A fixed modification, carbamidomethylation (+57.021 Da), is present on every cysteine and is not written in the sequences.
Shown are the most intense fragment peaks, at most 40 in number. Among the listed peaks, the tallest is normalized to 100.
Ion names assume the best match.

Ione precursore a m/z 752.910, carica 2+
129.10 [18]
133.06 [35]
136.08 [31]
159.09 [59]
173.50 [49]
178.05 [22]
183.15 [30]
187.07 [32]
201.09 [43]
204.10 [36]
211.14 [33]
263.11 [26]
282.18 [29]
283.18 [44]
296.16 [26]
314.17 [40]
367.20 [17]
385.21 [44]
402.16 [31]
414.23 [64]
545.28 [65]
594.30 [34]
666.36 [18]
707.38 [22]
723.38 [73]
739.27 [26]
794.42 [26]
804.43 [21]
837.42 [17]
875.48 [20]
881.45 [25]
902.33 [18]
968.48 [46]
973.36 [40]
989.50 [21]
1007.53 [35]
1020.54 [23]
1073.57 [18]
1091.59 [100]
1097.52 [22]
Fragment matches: 133.06 -> y1 | 204.10 -> y2 | 414.23 -> y4 | 837.42 -> y9 | 1007.53 -> y11 | 201.09 -> b2 | 314.17 -> b3 | 385.21 -> b4 | 1020.54 -> b11 | 1091.59 -> b12 | 187.07 -> y2-NH3 | 296.16 -> b3-H2O | 367.20 -> b4-H2O | 1073.57 -> b12-H2O | 183.15 -> int PI-CO | 211.14 -> int PI | 282.18 -> int API
Matches:
- EALAIAVSHAGAPIAN: almost certain
Theoretical neutral mass: 1503.8045 Da
Matched intensity: 45%
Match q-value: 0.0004
Source protein: Cis-aconitate decarboxylase (Acod1, P54987)
Location: 186-201
Precursor neutral mass: 1503.805 Da
Specificity: one end was not made by the enzyme
Order not fixed by the main ion series: E1-A2, A6-V7, S8-G11, P13-I14

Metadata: The sample is from Mus musculus. The proteins had been digested by trypsin. MS/MS on Orbitrap Fusion Lumos, fragmentation by HCD.